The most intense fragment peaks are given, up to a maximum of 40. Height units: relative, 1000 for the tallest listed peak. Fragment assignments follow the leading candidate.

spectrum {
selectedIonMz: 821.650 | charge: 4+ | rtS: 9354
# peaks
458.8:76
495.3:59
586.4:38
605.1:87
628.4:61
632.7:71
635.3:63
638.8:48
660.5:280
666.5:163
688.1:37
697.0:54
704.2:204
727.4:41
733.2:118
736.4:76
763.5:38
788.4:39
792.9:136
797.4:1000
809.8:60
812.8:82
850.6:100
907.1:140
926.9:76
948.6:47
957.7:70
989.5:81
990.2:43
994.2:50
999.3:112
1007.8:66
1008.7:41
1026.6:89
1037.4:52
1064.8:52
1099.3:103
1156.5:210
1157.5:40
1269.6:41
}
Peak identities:
p-H3PO4 4+ 797.4
y9 1156.5
b4 666.5
b14 2+ 907.1
y13 2+ 792.9
b18-H3PO4 3+ 733.2
b16-H2O 2+ 999.3
b18-H3PO4 2+ 1099.3
b13 2+ 850.6
b14 3+ 605.1
y8 989.5
b6 2+ 458.8
b15 2+ 957.7
y8 2+ 495.3
b10 2+ 697.0
b17 2+ 1064.8
y10 1269.6
y9 M+1 1157.5
y6 763.5
y10-H3PO4 2+ 586.4
Peptide: (+229.16)-AHLDHIPDYTPPLLTTIS(+79.97)PEQESDER
Certainty: 0.95
PTMs: a TMT 6/10/11-plex tag on the N-terminus and phosphorylation on S18 | Chemical formula: C138[13C]4H221N35[15N]O51P | Backbone bonds with an ion: 10 of 25 | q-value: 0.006 | Source protein: CLK4-associating serine/arginine rich protein (CLASRP, Q8N2M8) | Residues: 84-109 | Protein's organism: Homo sapiens | Neutral mass: 3282.571 Da | Stretches of unproven order: A1-D4, H5-I6, P7-T10, P11-L13, P19-E20, Q21-R26

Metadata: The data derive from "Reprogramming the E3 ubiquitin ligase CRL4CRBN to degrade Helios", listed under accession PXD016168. The sample was sourced from Homo sapiens. Sample conditions: run type: fraction series; strain: Jurkat; material: cells; health: T-cell acute lymphoblastic leukemia cell line; time: 4 hours; tmt channels: vehicle (DMSO) x3, ALV1 1 µM, ALV2 1 µM; fraction: 19. Enzymatic digestion was performed using trypsin. Instrument: Orbitrap Fusion Lumos (fragmentation by CID). MS2 resolution: low (0.5 m/z tolerance).